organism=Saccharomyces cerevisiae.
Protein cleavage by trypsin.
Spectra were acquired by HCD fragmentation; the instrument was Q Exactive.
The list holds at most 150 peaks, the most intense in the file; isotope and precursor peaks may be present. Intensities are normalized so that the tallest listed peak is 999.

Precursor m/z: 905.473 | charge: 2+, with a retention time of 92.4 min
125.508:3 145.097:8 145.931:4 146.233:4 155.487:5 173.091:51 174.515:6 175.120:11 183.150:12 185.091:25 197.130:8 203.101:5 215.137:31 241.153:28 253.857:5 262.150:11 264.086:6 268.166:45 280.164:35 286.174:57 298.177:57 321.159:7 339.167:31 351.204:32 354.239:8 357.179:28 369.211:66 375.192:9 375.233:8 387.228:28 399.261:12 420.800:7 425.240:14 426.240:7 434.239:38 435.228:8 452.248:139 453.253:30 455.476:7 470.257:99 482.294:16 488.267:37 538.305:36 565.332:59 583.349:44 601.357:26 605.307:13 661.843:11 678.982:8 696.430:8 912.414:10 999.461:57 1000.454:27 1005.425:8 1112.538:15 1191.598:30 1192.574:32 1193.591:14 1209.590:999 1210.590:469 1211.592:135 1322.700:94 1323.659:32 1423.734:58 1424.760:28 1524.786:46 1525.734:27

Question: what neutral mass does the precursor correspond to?
Taking the proton mass 1.00728 off the m/z and then multiplying by 2 gives 1808.931 Da.

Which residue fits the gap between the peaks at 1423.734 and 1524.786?
The distance between the peaks is 101.052, which fits the residue mass of threonine (T), 101.048.

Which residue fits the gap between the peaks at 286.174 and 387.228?
The residue matching the gap of 101.054 is threonine (T), residue mass 101.048.

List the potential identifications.
TAITTLPISNMEYLSR, probability 99%

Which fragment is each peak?
1209.590 is y10, 1210.590 is y10 iso1, 1211.592 is y10 iso2, 470.257 is b5-H2O, 1322.700 is y11, 369.211 is b4-H2O, 1423.734 is y12, 298.177 is int PIS, 286.174 is b3, 999.461 is y8, 173.091 is b2, 1524.786 is y13, 268.166 is b3-H2O, 583.349 is b6-H2O, 488.267 is b5, 538.305 is y4, 280.164 is int PIS-H2O, 1192.574 is y10-NH3, 215.137 is int IT, 1191.598 is y10-H2O, 387.228 is b4, 601.357 is b6, 185.091 is int TT-H2O, 1112.538 is y9, 605.307 is y10++, 661.843 is y11++, 175.120 is y1, 262.150 is y2, 912.414 is y7, 145.097 is a2, 197.130 is int IT-H2O, 375.233 is y3, 203.101 is int TT